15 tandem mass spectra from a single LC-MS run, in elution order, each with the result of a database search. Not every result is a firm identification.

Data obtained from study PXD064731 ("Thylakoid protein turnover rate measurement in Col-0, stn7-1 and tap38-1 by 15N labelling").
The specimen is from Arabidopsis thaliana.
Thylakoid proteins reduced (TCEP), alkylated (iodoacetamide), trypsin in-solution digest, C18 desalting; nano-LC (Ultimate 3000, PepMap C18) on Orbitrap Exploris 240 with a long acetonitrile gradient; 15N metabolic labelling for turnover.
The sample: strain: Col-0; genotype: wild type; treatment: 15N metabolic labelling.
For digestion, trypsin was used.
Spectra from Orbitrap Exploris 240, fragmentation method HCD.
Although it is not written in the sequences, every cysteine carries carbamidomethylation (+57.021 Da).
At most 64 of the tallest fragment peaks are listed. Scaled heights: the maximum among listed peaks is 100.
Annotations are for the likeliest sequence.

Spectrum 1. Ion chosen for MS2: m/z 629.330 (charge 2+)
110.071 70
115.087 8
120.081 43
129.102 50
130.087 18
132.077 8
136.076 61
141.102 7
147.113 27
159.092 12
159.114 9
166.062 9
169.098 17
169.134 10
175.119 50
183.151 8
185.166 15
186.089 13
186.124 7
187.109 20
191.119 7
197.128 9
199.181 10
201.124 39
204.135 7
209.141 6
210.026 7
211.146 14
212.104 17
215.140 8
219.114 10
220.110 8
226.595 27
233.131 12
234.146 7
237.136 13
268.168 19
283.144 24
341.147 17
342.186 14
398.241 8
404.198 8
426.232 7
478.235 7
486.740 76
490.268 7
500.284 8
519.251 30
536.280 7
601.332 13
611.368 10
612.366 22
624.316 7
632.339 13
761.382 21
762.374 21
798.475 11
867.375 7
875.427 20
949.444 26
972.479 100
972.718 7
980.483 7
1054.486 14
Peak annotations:
175.119,y1
519.251,y5
632.339,y6
761.382,y7
875.427,y8
972.479,y9
486.740,y9++
536.280,y10++
187.109,b2
478.235,y9-NH3++
169.098,b2-H2O
268.168,b3-H2O
159.114,a2
341.147,int(PNQ[Deamidated])
Matches:
* VSVPNQ[Deamidated]ISAGER [95%]
PTMs: deamidation on Q6
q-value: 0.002

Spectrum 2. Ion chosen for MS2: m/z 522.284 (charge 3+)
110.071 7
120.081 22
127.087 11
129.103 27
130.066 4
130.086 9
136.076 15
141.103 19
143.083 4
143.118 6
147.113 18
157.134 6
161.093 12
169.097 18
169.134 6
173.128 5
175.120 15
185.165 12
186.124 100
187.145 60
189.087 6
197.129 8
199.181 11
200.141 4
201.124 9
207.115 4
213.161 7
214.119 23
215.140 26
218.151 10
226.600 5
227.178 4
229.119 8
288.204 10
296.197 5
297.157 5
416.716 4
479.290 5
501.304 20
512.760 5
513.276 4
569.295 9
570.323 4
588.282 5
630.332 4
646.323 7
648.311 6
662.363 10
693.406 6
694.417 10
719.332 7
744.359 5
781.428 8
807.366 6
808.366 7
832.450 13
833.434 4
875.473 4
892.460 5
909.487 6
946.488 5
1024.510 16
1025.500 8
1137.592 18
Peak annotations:
147.113,y1
218.151,y2
781.428,y7
909.487,y8
1024.510,y9
512.760,y9++
1137.592,y10
569.295,y10++
214.119,b2
129.103,y1-H2O
130.086,y1-NH3
200.141,y2-H2O
201.124,y2-NH3
892.460,y8-NH3
297.157,b3-H2O
186.124,a2
110.071,imm H
Matches:
* NVTILDQSPHQ[Deamidated]LAK [45%]
* NVTILDQ[Deamidated]SPHQLAK [30%]

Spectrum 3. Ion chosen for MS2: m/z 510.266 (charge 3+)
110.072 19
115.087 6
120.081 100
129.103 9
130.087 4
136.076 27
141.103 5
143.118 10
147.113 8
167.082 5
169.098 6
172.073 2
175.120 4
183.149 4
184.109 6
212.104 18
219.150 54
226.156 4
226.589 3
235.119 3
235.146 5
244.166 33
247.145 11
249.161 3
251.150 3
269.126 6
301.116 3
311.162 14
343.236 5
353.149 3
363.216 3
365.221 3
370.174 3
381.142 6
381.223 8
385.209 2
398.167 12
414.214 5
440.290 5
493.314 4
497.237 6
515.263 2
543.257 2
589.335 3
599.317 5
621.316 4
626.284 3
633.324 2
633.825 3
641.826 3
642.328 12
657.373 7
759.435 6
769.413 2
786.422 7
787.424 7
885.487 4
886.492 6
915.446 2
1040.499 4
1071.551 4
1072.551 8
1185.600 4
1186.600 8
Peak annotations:
147.113,y1
244.166,y2
381.223,y3
657.373,y5
786.422,y6
885.487,y7
1071.551,y9
1185.600,y10
641.826,y11++
247.145,b2
515.263,b5
129.103,y1-H2O
130.087,y1-NH3
226.156,y2-H2O
363.216,y3-H2O
219.150,a2
172.073,int(NG)
184.109,int(PN-CO)
212.104,int(PN)
235.119,int(HP)
251.150,int(LH)
269.126,int(PNG)
301.116,int(NGE)
398.167,int(PNGE)
414.214,int(YLH)
497.237,int(PNGEV)
543.257,int(Q[Deamidated]YLH)
626.284,int(PNGEVQ[Deamidated])
110.072,imm H
120.081,imm F
136.076,imm Y
Matches:
* VFPNGEVQ[Deamidated]YLHPK [99%]
PTMs: deamidation on Q8
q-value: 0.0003

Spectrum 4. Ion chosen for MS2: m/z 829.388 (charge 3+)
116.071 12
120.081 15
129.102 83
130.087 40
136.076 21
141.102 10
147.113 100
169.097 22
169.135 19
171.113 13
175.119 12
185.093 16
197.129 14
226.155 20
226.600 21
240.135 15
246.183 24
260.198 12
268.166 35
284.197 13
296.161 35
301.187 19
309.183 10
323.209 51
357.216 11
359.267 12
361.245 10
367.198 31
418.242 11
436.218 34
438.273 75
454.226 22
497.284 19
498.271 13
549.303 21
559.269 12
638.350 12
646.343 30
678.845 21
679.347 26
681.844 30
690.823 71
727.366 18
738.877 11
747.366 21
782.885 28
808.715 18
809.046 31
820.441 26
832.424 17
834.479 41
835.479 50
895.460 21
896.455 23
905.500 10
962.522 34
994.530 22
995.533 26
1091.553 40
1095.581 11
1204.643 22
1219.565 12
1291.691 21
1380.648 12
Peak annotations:
147.113,y1
246.183,y2
359.267,y3
309.183,y5++
1380.648,y13
690.823,y13++
747.366,y14++
782.885,y15++
832.424,y16++
129.102,y1-H2O
130.087,y1-NH3
284.197,int(VAL)
136.076,imm Y
Matches:
* GGSTGYDNAVALPAGGRGDEEELVK + an aluminium ion in place of three protons (+23.958 Da) (site open) [40%]

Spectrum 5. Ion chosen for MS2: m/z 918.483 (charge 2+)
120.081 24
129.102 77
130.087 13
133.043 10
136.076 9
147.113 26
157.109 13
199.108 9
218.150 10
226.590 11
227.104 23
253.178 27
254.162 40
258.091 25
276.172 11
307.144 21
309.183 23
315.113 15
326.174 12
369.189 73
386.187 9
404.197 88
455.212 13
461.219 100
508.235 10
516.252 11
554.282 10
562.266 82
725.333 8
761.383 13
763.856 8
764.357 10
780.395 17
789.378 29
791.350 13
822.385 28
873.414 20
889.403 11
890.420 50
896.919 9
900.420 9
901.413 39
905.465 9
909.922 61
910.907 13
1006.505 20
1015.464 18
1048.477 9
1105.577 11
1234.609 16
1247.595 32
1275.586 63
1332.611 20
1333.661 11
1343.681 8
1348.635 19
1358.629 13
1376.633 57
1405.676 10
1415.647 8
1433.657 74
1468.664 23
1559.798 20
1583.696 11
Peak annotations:
147.113,y1
218.150,y2
905.465,y9
1006.505,y10
1105.577,y11
1234.609,y12
1559.798,y15
780.395,y15++
276.172,b2
129.102,y1-H2O
130.087,y1-NH3
120.081,imm F
Matches:
* FKPEVEVTADTAESLAK as its M+1 isotope [90%]
PTMs: none
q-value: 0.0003

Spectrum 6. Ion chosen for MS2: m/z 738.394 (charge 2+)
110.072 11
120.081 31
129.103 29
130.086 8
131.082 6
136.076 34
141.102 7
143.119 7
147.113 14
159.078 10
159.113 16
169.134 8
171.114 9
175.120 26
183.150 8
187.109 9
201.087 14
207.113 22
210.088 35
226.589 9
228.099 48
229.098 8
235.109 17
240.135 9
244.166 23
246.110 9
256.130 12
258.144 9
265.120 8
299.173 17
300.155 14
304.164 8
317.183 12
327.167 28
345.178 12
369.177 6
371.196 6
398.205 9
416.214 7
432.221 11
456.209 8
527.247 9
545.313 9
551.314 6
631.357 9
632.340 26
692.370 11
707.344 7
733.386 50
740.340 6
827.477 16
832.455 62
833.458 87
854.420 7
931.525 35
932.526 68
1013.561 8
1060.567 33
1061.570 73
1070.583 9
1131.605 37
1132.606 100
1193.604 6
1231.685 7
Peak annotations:
175.120,y1
304.164,y2
432.221,y3
632.340,y5
733.386,y6
832.455,y7
931.525,y8
1060.567,y9
1131.605,y10
159.078,b2
246.110,b3
345.178,b4
416.214,b5
228.099,b3-H2O
327.167,b4-H2O
398.205,b5-H2O
527.247,b6-H2O
131.082,a2
317.183,a4
240.135,int(SVA-H2O)
258.144,int(SVA)
300.155,int(VAQ[Deamidated])
371.196,int(LQE)
Matches:
* ASSVAQ[Deamidated]VVTSLQER [99%]
PTMs: deamidation on Q6
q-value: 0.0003
Protein's organism: Arabidopsis thaliana

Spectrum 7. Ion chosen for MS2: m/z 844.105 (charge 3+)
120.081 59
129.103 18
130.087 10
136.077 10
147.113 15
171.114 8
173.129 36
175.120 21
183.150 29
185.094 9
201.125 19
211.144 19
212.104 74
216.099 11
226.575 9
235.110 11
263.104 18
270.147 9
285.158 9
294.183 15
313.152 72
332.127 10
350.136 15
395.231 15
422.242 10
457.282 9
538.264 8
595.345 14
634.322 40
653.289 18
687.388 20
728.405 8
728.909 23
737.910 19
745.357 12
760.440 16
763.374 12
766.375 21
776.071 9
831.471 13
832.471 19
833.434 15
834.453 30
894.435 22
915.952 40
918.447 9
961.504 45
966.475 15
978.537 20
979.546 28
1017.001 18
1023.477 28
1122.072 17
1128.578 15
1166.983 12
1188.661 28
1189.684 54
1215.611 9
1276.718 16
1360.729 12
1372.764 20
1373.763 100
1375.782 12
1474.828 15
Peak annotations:
175.120,y1
918.447,y7
1128.578,y9
1215.611,y10
915.952,y15++
966.475,y16++
1017.001,y17++
1122.072,y19++
270.147,b3-H2O
120.081,imm F
Matches:
* VSTPLTTPIFEESPLEEDNKQR [90%]
PTMs: none
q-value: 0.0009
Cleavage: one end was not made by the enzyme

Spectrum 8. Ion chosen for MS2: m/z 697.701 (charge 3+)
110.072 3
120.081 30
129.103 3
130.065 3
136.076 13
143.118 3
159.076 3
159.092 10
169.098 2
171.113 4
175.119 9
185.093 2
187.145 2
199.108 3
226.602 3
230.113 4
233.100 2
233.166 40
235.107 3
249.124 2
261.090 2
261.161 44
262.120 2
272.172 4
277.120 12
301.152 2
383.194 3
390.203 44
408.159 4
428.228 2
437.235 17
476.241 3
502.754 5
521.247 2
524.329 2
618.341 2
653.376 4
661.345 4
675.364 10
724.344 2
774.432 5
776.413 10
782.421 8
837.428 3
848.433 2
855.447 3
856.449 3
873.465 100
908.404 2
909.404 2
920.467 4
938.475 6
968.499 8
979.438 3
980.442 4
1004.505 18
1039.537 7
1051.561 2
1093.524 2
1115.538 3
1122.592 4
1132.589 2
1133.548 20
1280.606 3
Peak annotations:
175.119,y1
524.329,y4
653.376,y5
782.421,y6
968.499,y7
1039.537,y8
724.344,b5
837.428,b6
938.475,b7
1051.561,b8
1122.592,b9
476.241,y7-NH3++
675.364,y11-NH3++
920.467,b7-H2O
390.203,int(EFL)
110.072,imm H
120.081,imm F
136.076,imm Y
159.092,imm W
Matches:
* YRQEFLTIAWEEVHLR as its M+1 isotope [99%]
PTMs: none
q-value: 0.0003

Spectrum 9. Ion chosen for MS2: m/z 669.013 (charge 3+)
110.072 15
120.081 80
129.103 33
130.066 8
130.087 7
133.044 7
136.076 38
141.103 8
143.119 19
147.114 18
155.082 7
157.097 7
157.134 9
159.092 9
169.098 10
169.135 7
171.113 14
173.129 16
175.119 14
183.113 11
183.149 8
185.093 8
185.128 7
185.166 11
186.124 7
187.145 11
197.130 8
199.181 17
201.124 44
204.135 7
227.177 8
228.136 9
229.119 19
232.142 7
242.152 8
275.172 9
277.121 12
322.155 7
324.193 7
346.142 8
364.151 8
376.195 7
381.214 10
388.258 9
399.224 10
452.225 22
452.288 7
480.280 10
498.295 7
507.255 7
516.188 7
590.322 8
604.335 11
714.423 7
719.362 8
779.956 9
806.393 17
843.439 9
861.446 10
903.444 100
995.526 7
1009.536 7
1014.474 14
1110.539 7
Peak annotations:
147.114,y1
275.172,y3
388.258,y4
604.335,y6
719.362,y7
806.393,y8
903.444,y9
452.225,y9++
229.119,b2
399.224,b4
498.295,b5
861.446,b8
129.103,y1-H2O
130.087,y1-NH3
1014.474,y10-NH3
507.255,y10-H2O++
324.193,b3-H2O
381.214,b4-H2O
480.280,b5-H2O
843.439,b8-H2O
201.124,a2
143.119,int(IG-CO)
157.097,int(GV)
171.113,int(IG)
185.093,int(PS)
242.152,int(LQ)
277.121,int(FE)
346.142,int(FES-H2O)
364.151,int(FES)
120.081,imm F
Matches:
* EVIGVFESLQPSDTDLGAK [98%]
PTMs: none
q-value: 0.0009
Cleavage: one end was not made by the enzyme

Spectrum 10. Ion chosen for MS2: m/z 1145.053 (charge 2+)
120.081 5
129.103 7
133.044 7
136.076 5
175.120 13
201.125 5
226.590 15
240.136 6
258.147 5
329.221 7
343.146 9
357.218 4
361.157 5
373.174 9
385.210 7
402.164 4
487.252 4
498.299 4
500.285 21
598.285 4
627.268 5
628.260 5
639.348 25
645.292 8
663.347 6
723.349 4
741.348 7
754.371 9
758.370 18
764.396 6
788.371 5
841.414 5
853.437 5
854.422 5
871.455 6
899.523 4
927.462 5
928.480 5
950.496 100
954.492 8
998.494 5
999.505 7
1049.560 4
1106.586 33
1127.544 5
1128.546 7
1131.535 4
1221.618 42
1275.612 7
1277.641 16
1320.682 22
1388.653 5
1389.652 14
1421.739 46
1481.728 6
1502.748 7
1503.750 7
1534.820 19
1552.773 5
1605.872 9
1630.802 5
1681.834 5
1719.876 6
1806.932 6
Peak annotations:
175.120,y1
500.285,y4
663.347,y5
764.396,y6
927.462,y7
998.494,y8
1127.544,y9
1388.653,y11
1630.802,y13
201.125,b2
361.157,b3
788.371,b7
343.146,b3-H2O
120.081,imm F
133.044,imm C(cam)
136.076,imm Y
1128.546,y9 isotope
Matches:
* LSCLGQQ[Deamidated]INFEAYTYPVER [45%]
* LSCLGQQIN[Deamidated]FEAYTYPVER [35%]
* LSCLGQ[Deamidated]QINFEAYTYPVER [10%]

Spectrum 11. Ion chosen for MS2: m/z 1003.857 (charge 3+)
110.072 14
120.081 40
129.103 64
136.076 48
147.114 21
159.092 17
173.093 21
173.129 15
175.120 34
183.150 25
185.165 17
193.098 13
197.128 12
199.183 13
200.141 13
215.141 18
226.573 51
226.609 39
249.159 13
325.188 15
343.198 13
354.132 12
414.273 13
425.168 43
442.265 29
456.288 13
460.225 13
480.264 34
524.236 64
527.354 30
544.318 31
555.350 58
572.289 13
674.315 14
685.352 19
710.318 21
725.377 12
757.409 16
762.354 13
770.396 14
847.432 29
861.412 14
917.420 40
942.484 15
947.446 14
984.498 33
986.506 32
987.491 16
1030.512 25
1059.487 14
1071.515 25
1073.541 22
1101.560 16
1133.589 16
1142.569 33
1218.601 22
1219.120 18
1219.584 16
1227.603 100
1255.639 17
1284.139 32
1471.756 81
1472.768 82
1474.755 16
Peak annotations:
175.120,y1
544.318,y4
847.432,y7
984.498,y8
1071.515,y9
1142.569,y10
1255.639,y11
1227.603,y21++
1284.139,y22++
343.198,b3
442.265,b4
555.350,b5
1218.601,y21-H2O++
325.188,b3-H2O
414.273,a4
527.354,a5
110.072,imm H
Matches:
* KVDVLPECQSLIEELLASHSTDLQQR as its M+1 isotope [90%]
PTMs: only the fixed ones
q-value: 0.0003

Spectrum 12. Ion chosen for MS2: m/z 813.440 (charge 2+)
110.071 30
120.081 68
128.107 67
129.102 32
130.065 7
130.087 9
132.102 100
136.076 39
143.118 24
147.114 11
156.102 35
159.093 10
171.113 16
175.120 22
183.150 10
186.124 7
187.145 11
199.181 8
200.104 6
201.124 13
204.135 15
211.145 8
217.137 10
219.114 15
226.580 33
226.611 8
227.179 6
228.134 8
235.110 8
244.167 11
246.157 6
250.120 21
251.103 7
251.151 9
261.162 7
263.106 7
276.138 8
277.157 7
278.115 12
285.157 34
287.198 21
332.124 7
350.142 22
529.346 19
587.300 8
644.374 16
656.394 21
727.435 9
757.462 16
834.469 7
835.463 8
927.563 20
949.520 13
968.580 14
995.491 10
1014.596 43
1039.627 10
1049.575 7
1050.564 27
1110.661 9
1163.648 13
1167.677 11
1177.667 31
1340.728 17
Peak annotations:
175.120,y1
949.520,y8
1050.564,y9
1163.648,y10
235.110,b2
332.124,b3-H2O
120.081,imm F
Matches:
* FSDLLTNTGIQ[Deamidated]FLR [75%]
* FSDLLTN[Deamidated]TGIQFLR [10%]

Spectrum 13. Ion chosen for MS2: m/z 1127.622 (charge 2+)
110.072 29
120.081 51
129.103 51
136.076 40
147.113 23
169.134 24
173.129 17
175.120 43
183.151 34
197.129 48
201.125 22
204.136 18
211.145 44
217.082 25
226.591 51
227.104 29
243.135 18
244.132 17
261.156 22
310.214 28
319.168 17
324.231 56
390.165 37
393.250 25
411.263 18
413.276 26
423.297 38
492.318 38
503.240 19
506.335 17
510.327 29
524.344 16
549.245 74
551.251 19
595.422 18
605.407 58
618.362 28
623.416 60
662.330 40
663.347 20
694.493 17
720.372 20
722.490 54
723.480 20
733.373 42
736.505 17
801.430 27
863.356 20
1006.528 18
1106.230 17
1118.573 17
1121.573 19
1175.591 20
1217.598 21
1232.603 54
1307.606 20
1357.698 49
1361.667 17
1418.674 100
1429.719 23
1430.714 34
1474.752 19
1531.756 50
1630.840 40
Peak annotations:
147.113,y1
261.156,y2
549.245,y5
662.330,y6
733.373,y7
1118.573,y12
1175.591,y13
1232.603,y14
1361.667,y15
1418.674,y16
1531.756,y17
1630.840,y18
197.129,b2
310.214,b3
423.297,b4
510.327,b5
623.416,b6
722.490,b7
129.103,y1-H2O
244.132,y2-NH3
492.318,b5-H2O
605.407,b6-H2O
169.134,a2
595.422,a6
694.493,a7
173.129,int(LS-CO)
183.151,int(PI-CO)
201.125,int(LS)
211.145,int(PI)
324.231,int(PIL)
411.263,int(PILS)
413.276,int(LSIV)
524.344,int(PILSI)
Matches:
* VPILSIVIGEGGSGGALAIGCANK as its M+1 isotope [99%]
PTMs: only the fixed ones
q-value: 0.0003

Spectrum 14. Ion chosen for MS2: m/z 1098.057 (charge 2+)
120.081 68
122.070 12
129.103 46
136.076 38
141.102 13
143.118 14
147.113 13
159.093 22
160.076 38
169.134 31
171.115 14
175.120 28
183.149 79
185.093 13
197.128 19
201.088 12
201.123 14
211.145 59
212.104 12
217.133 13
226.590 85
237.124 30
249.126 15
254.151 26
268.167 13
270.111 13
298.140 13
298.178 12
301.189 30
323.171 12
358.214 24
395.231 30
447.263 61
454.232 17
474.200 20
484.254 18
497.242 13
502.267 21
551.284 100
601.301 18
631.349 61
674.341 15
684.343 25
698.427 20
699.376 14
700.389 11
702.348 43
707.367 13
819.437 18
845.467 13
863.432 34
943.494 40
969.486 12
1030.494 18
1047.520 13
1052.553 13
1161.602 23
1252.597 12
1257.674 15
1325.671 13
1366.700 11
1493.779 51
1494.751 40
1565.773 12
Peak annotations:
237.124,y2
447.263,y4
631.349,y6
943.494,y9
1493.779,y14
201.088,b2
298.140,b3
454.232,b5
601.301,b6
702.348,b7
684.343,b7-H2O
254.151,int(PVG)
268.167,int(APV)
298.178,int(SPI)
323.171,int(PPQ)
358.214,int(PIF)
395.231,int(PSPI)
502.267,int(PVGFT)
551.284,int(PPQLD)
120.081,imm F
Matches:
* EAPVGFTPPQLDPNTPSPIFA [90%]
PTMs: none
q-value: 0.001
Cleavage: one end was not made by the enzyme

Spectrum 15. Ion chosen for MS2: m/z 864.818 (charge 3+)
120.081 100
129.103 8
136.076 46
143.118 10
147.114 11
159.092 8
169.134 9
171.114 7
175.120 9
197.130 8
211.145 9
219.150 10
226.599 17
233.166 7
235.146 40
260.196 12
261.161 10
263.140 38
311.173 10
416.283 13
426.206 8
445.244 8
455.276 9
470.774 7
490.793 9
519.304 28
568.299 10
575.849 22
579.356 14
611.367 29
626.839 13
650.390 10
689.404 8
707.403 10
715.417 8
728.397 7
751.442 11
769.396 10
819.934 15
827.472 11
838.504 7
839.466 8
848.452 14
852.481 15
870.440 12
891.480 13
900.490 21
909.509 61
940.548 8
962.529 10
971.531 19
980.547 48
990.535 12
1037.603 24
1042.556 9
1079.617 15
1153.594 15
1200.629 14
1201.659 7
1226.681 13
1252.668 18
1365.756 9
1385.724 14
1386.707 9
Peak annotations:
147.114,y1
260.196,y2
416.283,y4
579.356,y5
650.390,y6
751.442,y7
852.481,y8
909.509,y9
980.547,y10
1079.617,y11
1226.681,y12
263.140,b2
426.206,b3
769.396,b6
870.440,b7
1153.594,b10
1252.668,b11
1365.756,b12
129.103,y1-H2O
962.529,y10-H2O
235.146,a2
143.118,int(VA-CO)
169.134,int(PV-CO)
171.114,int(VA)
197.130,int(PV)
233.166,int(LF-CO)
261.161,int(LF)
445.244,int(PVFT)
120.081,imm F
136.076,imm Y
Matches:
* YVYPVFTPSVVLFVAGTTAYGVLK as its M+1 isotope [99%]
PTMs: none
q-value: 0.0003